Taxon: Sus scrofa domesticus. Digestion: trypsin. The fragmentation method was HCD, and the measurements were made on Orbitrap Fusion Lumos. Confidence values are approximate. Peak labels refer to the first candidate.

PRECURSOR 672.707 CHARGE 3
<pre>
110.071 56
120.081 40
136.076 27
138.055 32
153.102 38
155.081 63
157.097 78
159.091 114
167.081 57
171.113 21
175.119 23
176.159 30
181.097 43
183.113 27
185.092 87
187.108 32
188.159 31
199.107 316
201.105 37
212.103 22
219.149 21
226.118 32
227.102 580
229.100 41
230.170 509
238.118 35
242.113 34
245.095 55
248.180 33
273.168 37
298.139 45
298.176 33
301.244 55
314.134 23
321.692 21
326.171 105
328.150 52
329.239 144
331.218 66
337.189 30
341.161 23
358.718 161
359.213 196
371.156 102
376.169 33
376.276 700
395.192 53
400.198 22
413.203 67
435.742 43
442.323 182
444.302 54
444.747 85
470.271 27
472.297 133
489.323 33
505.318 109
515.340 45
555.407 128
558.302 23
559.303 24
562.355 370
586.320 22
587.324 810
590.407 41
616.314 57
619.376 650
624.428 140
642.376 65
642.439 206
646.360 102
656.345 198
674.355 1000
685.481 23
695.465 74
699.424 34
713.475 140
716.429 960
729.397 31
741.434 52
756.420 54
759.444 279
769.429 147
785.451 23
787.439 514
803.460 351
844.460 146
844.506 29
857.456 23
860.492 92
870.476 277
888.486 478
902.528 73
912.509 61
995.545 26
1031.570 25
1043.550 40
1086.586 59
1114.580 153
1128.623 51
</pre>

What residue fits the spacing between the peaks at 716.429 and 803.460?
The step is 87.031; serine (S) has residue mass 87.032 and matches it.

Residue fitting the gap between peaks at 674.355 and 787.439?
Gap of 113.084 observed, consistent with residue mass 113.084 for leucine or isoleucine (L/I).

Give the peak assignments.
155.081 = PG internal | 157.097 = SP-CO internal | 159.091 = imm(W) | 167.081 = SP-H2O internal | 171.113 = TP-CO internal | 181.097 = TP-H2O internal | 185.092 = SP internal | 187.108 = VS internal | 199.107 = TP internal | 227.102 = PE internal | 230.170 = intact tag | 242.113 = SPG internal | 273.168 = y2-NH3^2 | 326.171 = PEV internal | 328.150 = TPE internal | 331.218 = a1 | 341.161 = PGW internal | 358.718 = y4^2 | 359.213 = b1 | 376.276 = y1 | 413.203 = PEVS internal | 444.302 = a2 | 472.297 = b2 | 562.355 = y2 | 587.324 = b3 | 619.376 = y3 | 646.360 = a4 | 656.345 = b4-H2O | 674.355 = b4 | 716.429 = y4 | 759.444 = a5 | 769.429 = b5-H2O | 785.451 = y5-H2O | 787.439 = b5 | 803.460 = y5 | 860.492 = a6 | 870.476 = b6-H2O | 888.486 = b6 | 902.528 = y6 | 1031.570 = y7 | 1086.586 = a8 | 1114.580 = b8 | 1128.623 = y8

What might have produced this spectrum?
[TMT6plex]-ELDSITPEVSPGWK[TMT6plex]
Certainty: 99%
Close rivals: none